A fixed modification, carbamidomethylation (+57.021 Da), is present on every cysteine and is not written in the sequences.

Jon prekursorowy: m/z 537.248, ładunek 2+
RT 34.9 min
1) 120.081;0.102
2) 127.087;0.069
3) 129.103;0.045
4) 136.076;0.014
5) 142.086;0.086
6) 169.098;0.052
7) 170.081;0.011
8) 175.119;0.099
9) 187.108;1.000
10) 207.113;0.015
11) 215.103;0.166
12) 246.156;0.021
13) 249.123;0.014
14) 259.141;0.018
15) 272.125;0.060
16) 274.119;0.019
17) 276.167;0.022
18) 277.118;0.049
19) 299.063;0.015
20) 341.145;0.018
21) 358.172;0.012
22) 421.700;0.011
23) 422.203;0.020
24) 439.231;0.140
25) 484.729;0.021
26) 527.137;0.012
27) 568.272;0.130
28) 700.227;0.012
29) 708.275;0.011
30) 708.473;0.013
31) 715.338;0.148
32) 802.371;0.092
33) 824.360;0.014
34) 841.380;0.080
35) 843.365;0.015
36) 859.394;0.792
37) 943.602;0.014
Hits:
1. DVGSFEYTR	near certain, 99%
Elemental formula: C47H68N12O17
Monoisotopic mass: 1072.4825 Da
Taxon: Homo sapiens
Neutral mass: 1072.481 Da
Order not shown by the fragments: D1-V2
Peak annotations: [(120.081, "immonium F"), (136.076, "immonium Y"), (175.119, "y1+"), (187.108, "a2+"), (215.103, "b2+"), (249.123, "int. FE-CO"), (259.141, "y2-NH3+"), (272.125, "b3+"), (276.167, "y2+"), (277.118, "int. FE"), (341.145, "b4-H2O+"), (358.172, "y5++"), (422.203, "y3-NH3+"), (439.231, "y3+"), (568.272, "y4+"), (715.338, "y5+"), (802.371, "y6+"), (841.380, "y7-H2O+"), (859.394, "y7+")]

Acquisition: The sample was prepared from Homo sapiens. Fragmentation technique: HCD.